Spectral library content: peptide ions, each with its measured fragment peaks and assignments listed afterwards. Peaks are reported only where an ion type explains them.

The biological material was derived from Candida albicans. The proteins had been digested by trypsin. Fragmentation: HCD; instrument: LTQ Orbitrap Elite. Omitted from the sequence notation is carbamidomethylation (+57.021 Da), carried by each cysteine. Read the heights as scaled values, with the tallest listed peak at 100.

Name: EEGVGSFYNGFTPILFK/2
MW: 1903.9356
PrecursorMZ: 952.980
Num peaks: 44
102.056 14 a1
120.082 49 imm. F
129.103 71 y1-18
130.087 12 y1-17
136.076 20 imm. Y
145.061 6 int(GS)
147.114 27 y1
157.098 11 int(GV)
183.150 17 int(PI-28)
187.072 13 int(EG)
211.145 25 int(PI)
231.099 24 a2
241.083 70 b2-18
259.094 24 b2
274.120 16 int(GSF-18)
278.115 5 int(YN)
292.130 6 int(GSF)
294.183 48 y2
298.105 36 b3-18
312.193 6 int(TPI)
316.116 51 b3
319.142 5 int(NGF)
324.230 23 int(PIL)
387.189 17 a4
397.174 24 b4-18
407.268 43 y3
415.187 5 b4
420.189 6 int(NGFT)
425.280 7 int(TPIL)
454.196 16 b5-18
520.351 5 y4
541.234 12 b6-18
617.406 100 y5
688.297 6 b7-18
718.454 32 y6
865.520 7 y7
922.547 31 y8
1019.560 6 y9-17
1036.588 36 y9
1182.618 5 y10-17
1199.650 33 y10
1346.720 15 y11
1473.758 7 y13-17
1490.777 28 y13
ID confidence: very strong, 99%

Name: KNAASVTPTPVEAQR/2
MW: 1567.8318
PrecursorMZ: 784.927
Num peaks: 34
101.108 8 a1
158.093 5 y1-17
175.120 18 y1
186.089 10 int(NA)
226.119 11 b2-17
243.145 11 b2
257.125 10 int(NAA)
296.172 5 b3-18
297.157 9 b3-17
314.184 12 b3
357.226 5 a4
368.193 10 b4-17
374.217 10 y3
385.222 11 b4
472.253 8 b5
503.261 4 y4
543.327 7 a6
553.310 6 b6-18
571.324 13 b6
654.359 4 b7-18
655.348 6 b7-17
672.375 17 b7
682.350 5 y6-17
699.383 15 y6
776.417 15 prec-17^2
800.426 5 y7
880.461 6 y8-17
897.485 100 y8
998.533 70 y9
1097.604 27 y10
1184.634 38 y11
1255.672 19 y12
1326.704 22 y13
1440.758 11 y14
ID confidence: very strong, 99%

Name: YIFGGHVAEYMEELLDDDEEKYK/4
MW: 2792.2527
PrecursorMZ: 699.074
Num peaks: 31
102.056 14 imm. E
104.054 13 imm. M
110.072 8 imm. H
120.082 24 imm. F
129.103 16 y1-18
130.087 4 y1-17
136.077 100 imm. Y
147.114 9 y1
241.082 3 int(EE-18)
249.161 54 a2
259.093 8 int(EE)
261.093 3 int(ME)
277.157 9 b2
310.178 5 y2
390.136 3 int(MEE)
399.180 4 int(FGGH)
438.273 6 y3
521.226 4 y8^2
567.322 3 y4
569.283 4 b10^2
577.770 3 y9^2
634.312 3 y10^2
696.363 4 y5
811.396 4 y6
926.412 7 y7
974.477 4 b9
1023.434 3 y8-18
1041.443 19 y8
1154.528 14 y9
1267.612 4 y10
1396.647 3 y11
ID confidence: very strong, 99%

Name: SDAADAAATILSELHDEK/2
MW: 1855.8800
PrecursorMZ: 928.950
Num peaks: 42
110.072 23 imm. H
115.088 11 int(AA-28)
129.103 24 y1-18
130.087 11 y1-17
143.082 15 int(AA)
147.114 22 y1
159.078 9 int(DA-28)
175.072 11 a2
187.073 22 int(DA)
203.068 53 b2
253.095 14 int(HD)
256.094 8 b3-18
258.110 49 int(DAA)
258.147 9 y2-18
274.105 100 b3
276.157 15 y2
327.132 12 b4-18
329.147 27 int(AADA)
345.143 32 b4
373.139 10 int(DAAD)
391.185 18 y3
442.157 28 b5-18
460.171 37 b5
510.233 10 y4-18
513.195 27 b6-18
528.245 66 y4
531.208 38 b6
584.235 17 b7-18
602.245 34 b7
641.329 32 y5
673.278 11 b8
756.324 17 b9-18
770.373 17 y6
857.405 50 y7
970.492 59 y8
1083.577 40 y9
1184.624 60 y10
1237.644 14 y11-18
1255.661 66 y11
1326.697 48 y12
1397.739 26 y13
1512.763 20 y14
ID confidence: very strong, 99%

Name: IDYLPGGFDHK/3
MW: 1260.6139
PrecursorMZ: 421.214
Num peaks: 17
110.072 26 imm. H
120.082 52 imm. F
129.103 35 y1-18
130.087 21 y1-17
136.076 64 imm. Y
147.113 40 y1
201.124 100 a2
229.119 14 b2
266.162 10 y2-18
284.173 23 y2
374.173 7 b3-18
379.187 13 y7^2
392.184 8 b3
474.200 12 int(PGGFD)
611.260 9 int(PGGFDH)
660.313 14 y6
757.366 32 y7
ID confidence: very strong, 99%